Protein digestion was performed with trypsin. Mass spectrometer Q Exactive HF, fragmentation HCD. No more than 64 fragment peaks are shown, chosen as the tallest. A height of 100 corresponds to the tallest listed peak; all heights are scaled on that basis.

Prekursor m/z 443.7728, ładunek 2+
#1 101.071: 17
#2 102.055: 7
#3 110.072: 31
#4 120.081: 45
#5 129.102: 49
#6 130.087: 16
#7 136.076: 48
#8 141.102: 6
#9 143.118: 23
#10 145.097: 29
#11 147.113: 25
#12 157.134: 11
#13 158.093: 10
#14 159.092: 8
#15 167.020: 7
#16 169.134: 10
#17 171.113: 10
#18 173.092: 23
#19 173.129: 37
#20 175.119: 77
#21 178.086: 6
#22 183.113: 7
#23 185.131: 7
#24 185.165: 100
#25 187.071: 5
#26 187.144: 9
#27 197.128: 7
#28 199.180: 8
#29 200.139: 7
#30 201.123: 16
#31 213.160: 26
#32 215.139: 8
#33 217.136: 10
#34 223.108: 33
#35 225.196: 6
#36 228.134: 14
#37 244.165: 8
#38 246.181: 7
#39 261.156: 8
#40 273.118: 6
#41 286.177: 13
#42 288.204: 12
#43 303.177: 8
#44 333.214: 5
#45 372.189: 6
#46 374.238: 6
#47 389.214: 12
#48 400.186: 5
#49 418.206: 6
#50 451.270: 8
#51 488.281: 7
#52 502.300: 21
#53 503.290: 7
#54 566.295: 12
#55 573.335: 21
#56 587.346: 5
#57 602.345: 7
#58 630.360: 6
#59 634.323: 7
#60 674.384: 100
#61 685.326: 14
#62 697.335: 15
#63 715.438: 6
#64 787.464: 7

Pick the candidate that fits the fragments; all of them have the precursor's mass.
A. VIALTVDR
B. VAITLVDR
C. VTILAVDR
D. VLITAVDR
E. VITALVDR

VITALVDR, candidate E.

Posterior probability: 99%
Matched peaks: 158.093 is y1-NH3 | 175.119 is y1 | 185.165 is a2 | 213.160 is b2 | 273.118 is y2-NH3 | 286.177 is int ITA | 372.189 is y3-NH3 | 389.214 is y3 | 502.300 is y4 | 573.335 is y5 | 674.384 is y6 | 787.464 is y7